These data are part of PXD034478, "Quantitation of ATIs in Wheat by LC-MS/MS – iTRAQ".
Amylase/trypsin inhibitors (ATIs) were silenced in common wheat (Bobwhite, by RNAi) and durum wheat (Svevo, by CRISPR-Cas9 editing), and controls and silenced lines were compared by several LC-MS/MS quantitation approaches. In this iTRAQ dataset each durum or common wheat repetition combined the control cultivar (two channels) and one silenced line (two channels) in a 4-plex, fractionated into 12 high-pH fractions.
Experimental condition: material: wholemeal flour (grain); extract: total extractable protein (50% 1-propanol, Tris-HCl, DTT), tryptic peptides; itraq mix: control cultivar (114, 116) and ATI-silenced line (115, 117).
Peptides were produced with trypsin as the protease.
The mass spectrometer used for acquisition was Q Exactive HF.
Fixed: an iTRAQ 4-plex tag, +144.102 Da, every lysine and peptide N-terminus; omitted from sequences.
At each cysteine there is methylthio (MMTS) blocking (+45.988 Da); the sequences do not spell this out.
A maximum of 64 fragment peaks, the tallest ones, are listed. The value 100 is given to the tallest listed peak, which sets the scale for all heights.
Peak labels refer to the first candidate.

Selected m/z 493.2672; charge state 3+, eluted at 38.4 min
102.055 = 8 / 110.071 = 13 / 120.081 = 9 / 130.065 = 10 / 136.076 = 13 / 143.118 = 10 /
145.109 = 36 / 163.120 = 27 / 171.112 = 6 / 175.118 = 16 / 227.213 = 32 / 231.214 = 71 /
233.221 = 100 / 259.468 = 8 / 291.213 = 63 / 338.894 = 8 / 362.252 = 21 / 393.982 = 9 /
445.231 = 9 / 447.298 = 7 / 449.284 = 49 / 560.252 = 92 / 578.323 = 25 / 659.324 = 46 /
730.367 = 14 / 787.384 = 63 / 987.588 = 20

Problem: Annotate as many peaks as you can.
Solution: 291.21: y1 +K | 362.25: y2 +A | 449.28: y3 +S | 578.32: y4 +E | 445.23: b2 +WN | 560.25: b3 +D | 659.32: b4 +V | 730.37: b5 +A | 787.38: b6 +G | 143.12: internal-VA-CO | 171.11: internal-VA | 102.06: E immonium | 145.11: intact tag

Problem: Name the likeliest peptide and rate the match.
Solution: WNDVAGLESAK
Est. probability: 99%

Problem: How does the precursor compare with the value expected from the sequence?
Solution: By calculation the m/z is 493.2678, which means an error of -1.3 ppm.

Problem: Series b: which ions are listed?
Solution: b2, b3, b4, b5 and b6.

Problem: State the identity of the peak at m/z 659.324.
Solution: The signal at m/z 659.324 corresponds to b4, namely the first 4 residues (WNDV), charge 1+.

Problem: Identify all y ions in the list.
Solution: y1, y2, y3 and y4.